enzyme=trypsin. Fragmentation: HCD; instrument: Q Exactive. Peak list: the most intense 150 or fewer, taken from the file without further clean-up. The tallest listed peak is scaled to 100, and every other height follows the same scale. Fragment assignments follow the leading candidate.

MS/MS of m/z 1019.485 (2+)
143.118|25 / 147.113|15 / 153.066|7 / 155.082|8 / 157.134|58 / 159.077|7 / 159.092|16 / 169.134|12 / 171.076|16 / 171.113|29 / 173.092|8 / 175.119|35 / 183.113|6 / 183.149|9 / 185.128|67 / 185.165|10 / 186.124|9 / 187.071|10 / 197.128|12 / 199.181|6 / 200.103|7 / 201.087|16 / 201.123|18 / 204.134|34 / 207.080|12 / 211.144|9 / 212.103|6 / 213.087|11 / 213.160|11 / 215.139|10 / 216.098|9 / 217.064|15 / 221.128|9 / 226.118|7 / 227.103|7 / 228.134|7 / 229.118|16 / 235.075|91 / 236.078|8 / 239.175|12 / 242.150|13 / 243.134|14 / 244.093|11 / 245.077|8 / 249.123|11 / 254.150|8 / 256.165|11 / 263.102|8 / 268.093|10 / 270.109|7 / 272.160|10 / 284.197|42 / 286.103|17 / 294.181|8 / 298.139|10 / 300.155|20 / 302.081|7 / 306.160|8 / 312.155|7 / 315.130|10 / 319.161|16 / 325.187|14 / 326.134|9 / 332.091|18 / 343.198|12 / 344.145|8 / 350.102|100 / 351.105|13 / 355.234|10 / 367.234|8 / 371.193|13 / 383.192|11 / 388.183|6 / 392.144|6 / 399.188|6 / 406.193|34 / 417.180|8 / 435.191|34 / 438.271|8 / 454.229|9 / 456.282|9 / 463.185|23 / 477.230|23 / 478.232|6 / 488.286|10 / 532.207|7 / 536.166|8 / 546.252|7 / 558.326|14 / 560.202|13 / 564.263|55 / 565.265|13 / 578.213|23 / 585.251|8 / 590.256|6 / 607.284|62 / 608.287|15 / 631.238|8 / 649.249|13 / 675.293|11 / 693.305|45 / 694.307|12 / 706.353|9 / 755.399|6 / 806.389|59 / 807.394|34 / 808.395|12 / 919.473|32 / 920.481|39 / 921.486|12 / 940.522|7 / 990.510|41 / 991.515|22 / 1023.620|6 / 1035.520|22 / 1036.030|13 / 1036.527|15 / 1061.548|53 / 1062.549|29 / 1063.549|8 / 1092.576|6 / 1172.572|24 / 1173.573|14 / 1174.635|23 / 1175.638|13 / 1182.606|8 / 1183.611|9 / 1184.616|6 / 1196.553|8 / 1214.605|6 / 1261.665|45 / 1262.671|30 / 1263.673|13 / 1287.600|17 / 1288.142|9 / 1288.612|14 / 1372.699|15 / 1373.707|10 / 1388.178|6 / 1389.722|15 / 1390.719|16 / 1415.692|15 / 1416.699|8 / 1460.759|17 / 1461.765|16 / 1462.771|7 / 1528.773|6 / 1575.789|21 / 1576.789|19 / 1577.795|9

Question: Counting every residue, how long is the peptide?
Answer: 20 amino acid residues.

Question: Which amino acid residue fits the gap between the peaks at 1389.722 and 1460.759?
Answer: Taking the difference yields 71.037, in agreement with alanine (A), residue mass 71.037.

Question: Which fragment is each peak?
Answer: 147.113 y1 +K | 204.134 y2 +G | 319.161 y3 +D | 406.193 y4 +S | 477.230 y5 +A | 564.263 y6 +S | 693.305 y7 +E | 806.389 y8 +I | 919.473 y9 +I | 990.510 y10 +A | 1061.548 y11 +A | 1174.635 y12 +L | 1261.665 y13 +S | 1389.722 y14 +Q | 1460.759 y15 +A | 1575.789 y16 +D | 235.075 b2 +M[Oxidation]S | 350.102 b3 +D | 463.185 b4 +I | 578.213 b5 +D | 649.249 b6 +A | 186.124 y2-H2O | 388.183 y4-H2O | 546.252 y6-H2O | 675.293 y7-H2O | 1372.699 y14-NH3 | 171.076 b2-CH4SO | 217.064 b2-H2O | 286.103 b3-CH4SO | 332.091 b3-H2O | 399.188 b4-CH4SO | 560.202 b5-H2O | 585.251 b6-CH4SO | 631.238 b6-H2O | 207.080 a2 | 435.191 a4 | 157.134 internal LA-CO | 159.077 internal SA | 183.113 internal SL-H2O | 185.128 internal LA | 187.071 internal DA | 200.103 internal AQ | 201.123 internal SL | 215.139 internal IE-CO | 216.098 internal QS | 229.118 internal DI | 243.134 internal IE | 254.150 internal SLA-H2O | 256.165 internal LAA | 272.160 internal SLA | 300.155 internal IDA | 315.130 internal DAQ | 343.198 internal SLAA | 344.145 internal DID | 236.078 b2 isotope | 351.105 b3 isotope | 478.232 y5 isotope | 565.265 y6 isotope | 694.307 y7 isotope | 807.394 y8 isotope | 808.395 y8 2nd isotope | 991.515 y10 isotope | 1062.549 y11 isotope | 1063.549 y11 2nd isotope | 1175.638 y12 isotope | 1262.671 y13 isotope | 1263.673 y13 2nd isotope | 1373.707 y14-NH3 isotope | 1390.719 y14 isotope | 1461.765 y15 isotope | 1462.771 y15 2nd isotope | 1576.789 y16 isotope | 1577.795 y16 2nd isotope

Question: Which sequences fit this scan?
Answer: M[Oxidation]SDIDAQSLAAIIESASDGK
Probability correct: 0.99

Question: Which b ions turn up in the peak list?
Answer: b2, b3, b4, b5 and b6.

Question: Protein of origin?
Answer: PEP-utilising enzyme (VSAL_I1726, B6EN01), residues 53 to 72.

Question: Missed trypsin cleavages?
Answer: No site was missed.

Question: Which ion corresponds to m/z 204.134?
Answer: Ion: y2. m/z: 204.134. Corresponds to the last 2 residues (GK), charge 1+.